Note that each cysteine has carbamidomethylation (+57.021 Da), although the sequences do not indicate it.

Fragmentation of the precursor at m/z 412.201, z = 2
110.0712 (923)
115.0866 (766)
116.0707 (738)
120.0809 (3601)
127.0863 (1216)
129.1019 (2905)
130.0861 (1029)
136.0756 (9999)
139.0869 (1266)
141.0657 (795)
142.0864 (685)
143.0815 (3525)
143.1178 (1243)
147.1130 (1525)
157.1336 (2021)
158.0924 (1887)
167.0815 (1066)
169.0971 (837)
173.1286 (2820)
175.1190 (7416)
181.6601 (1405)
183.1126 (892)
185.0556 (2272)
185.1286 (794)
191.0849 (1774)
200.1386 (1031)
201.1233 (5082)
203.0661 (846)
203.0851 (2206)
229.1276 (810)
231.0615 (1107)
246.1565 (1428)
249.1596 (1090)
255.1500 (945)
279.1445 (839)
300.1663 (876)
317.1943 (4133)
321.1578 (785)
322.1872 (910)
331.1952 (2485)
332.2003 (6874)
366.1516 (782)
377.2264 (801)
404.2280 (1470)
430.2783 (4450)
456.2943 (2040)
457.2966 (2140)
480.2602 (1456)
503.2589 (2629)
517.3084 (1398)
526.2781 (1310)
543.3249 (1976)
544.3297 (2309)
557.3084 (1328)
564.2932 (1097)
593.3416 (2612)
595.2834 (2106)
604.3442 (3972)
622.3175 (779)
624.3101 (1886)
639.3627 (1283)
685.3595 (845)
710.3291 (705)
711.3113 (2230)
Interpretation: DDYLAAR
Confidence: 99%
Calculated monoisotopic mass: 822.3872 Da
Cleavages seen: 5 of 6
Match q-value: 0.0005
Residues whose order the peaks leave open: none
Peak identities: immonium Y at 136.0756; y1-NH3 at 158.0924; y1 at 175.1190; a2 at 203.0661; y2-NH3 at 229.1276; b2 at 231.0615; y2 at 246.1565; y3-NH3 at 300.1663; y3 at 317.1943; y4 at 430.2783; y5 at 593.3416

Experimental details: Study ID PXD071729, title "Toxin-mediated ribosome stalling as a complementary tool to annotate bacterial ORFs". The sample analysed here came from Mycobacterium tuberculosis H37Rv. The peptides result from digestion with trypsin. The measurements were made on Orbitrap Eclipse.